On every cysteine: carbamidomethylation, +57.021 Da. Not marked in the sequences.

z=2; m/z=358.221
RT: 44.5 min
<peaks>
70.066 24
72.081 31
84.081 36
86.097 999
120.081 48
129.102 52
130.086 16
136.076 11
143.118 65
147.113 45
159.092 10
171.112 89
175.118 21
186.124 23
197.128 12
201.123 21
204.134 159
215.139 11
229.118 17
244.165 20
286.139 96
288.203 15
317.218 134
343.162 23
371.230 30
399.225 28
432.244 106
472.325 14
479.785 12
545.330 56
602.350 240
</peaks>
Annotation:
  147.113 y_1 +K
  204.134 y_2 +G
  317.218 y_3 +I
  432.244 y_4 +D
  545.330 y_5 +I
  602.350 y_6 +G
  171.112 b_2 +LG
  399.225 b_4 +ID
  129.102 y_1-18
  130.086 y_1-17
  186.124 y_2-18
  143.118 a_2
  371.230 a_4
  201.123 internal-ID-28
  229.118 internal-ID
  286.139 internal-GID
  84.081 immonium K-17
  86.097 immonium L/I
Ranked matches: {"LGIDIGK": "99%"}
Modifications: none | Monoisotopic mass: 714.4276 Da | Matched intensity: 90% | Neutral mass: 714.427 Da | Stretches of unproven order: none

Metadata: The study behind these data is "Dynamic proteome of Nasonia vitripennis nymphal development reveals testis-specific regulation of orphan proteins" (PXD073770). The sample was sourced from Nasonia vitripennis. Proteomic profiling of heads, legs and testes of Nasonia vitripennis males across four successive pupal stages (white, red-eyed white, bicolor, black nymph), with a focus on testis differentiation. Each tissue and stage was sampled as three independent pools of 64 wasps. enzyme=trypsin. Run on Q Exactive HF.